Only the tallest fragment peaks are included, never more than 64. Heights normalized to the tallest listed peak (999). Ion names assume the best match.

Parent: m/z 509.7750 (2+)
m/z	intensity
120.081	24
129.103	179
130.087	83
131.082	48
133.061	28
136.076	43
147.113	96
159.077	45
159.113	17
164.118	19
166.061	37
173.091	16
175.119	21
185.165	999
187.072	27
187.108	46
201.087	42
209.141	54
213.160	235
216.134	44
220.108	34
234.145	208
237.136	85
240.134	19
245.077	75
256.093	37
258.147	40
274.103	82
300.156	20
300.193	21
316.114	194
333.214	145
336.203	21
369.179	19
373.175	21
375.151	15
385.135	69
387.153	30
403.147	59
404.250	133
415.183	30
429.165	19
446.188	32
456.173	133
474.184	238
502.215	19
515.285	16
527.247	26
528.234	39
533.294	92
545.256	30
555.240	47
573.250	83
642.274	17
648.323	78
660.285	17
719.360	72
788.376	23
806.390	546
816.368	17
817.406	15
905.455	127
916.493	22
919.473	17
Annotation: y1 +K (147.113), y2 +S (234.145), y3 +V (333.214), y4 +A (404.250), y5 +E (533.294), y6 +D (648.323), y7 +A (719.360), y8 +S (806.390), y9 +V (905.455), b2 +IV (213.160), b3 +S (300.193), y1-H2O (129.103), y1-NH3 (130.087), y2-H2O (216.134), y5-H2O (515.285), y5-H2O^2+ (258.147), y8-H2O (788.376), a2 (185.165), internal-SA-CO (131.082), internal-SA (159.077), internal-VS-CO (159.113), internal-EA-CO (173.091), internal-AD (187.072), internal-VS (187.108), internal-EA (201.087), internal-DE (245.077), internal-SAD-H2O (256.093), internal-SAD (274.103), internal-EAV (300.156), internal-ADE (316.114), internal-VSAD (373.175), internal-ADEA (387.153), internal-SADE (403.147), internal-DEAV (415.183)
Rank 1: IVSADEAVSK
P(correct): 0.99
Also possible: nothing close
Formula: C43H75N11O17 | Theoretical neutral mass: 1017.5342 Da | Precursor error: +1.2 ppm | Explained intensity: 76% | Cleavages seen: 9 of 9 | Precursor neutral mass: 1017.535 Da

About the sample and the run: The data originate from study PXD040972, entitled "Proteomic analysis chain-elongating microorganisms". The sample: organism: Clostridium kluyveri-dominated enrichment culture; material: cell pellet; medium: mineral medium. Proteolysis was carried out with trypsin. Peptides were fragmented with HCD and the spectra were recorded on Q Exactive.